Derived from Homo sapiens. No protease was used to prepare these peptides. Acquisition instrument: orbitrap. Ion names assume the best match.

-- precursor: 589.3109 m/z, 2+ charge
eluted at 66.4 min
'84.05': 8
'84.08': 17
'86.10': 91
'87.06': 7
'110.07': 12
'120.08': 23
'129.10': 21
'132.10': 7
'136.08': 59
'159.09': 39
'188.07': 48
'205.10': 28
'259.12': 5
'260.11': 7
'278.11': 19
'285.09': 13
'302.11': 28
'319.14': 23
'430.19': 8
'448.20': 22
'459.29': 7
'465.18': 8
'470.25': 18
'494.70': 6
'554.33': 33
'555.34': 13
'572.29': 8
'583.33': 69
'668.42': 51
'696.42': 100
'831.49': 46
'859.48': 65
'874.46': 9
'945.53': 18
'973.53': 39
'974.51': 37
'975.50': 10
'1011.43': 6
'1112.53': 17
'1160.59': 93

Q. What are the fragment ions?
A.
84.05: Imm-Q-NH3
86.10: Imm-L/I
87.06: Imm-N
136.08: Imm-Y
159.09: Imm-W
205.10: y(1)
278.11: YN internal
302.11: y(2)-NH3
319.14: y(2)
465.18: y(3)-NH3
470.25: b(4)
555.34: a(5)
583.33: b(5)
668.42: a(6)
696.42: b(6)
831.49: a(7)
859.48: b(7)
945.53: a(8)
973.53: b(8)

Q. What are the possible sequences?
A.
  RQGQIIYNW - 99%

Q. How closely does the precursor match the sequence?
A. theoretical_mz=589.3093; error=+2.8 ppm.

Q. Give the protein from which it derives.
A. Gelsolin (GSN, P06396), residues 485 to 493; number of other genes with the same peptide: 1.

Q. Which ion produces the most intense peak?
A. It is b(6) at m/z 696.42: the first 6 residues (RQGQII), charge 1+.

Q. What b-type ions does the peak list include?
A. b4, b5, b6, b7 and b8.